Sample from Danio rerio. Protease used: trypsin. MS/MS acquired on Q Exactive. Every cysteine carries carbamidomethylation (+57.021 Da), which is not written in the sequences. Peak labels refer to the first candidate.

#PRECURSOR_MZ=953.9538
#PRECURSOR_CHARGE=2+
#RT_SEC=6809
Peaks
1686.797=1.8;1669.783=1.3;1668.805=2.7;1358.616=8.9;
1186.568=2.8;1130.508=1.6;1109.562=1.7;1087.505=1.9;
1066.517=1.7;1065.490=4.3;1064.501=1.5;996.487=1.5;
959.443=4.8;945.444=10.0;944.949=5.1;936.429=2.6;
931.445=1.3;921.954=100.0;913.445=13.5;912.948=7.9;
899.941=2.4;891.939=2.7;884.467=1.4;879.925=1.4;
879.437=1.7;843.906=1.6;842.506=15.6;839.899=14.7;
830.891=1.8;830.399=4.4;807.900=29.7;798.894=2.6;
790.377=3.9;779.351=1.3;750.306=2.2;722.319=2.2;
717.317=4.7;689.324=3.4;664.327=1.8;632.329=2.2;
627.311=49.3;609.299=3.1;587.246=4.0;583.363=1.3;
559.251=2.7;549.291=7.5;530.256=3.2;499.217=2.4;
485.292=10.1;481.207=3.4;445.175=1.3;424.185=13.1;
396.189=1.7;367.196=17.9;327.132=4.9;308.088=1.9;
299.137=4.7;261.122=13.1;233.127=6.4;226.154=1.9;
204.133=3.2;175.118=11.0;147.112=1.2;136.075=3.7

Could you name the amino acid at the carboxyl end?
R (arginine).

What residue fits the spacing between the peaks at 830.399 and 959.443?
Taking the difference yields 129.044, in agreement with glutamate (E), residue mass 129.043.

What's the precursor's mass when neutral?
With 1.00728 as the proton mass, (m/z − 1.00728) × 2 = 1905.893 Da.

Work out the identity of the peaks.
Y immonium 136.075, y1 175.118, y4-64 485.292, y9-18(2+) 530.256, y4 549.291, a6 689.324, b6 717.317, y14-64(2+) 807.900, b7 830.399, y14-18(2+) 830.891, y14(2+) 839.899, y8-64 884.467, precursor-64(2+) 921.954, y8-17 931.445, precursor-18(2+) 944.949, precursor-17(2+) 945.444, b8 959.443, b9 1087.505, b10 1186.568, b12 1358.616

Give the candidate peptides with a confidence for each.
IDSTYHLEQVGDAM(ox)RR [confident, 99%]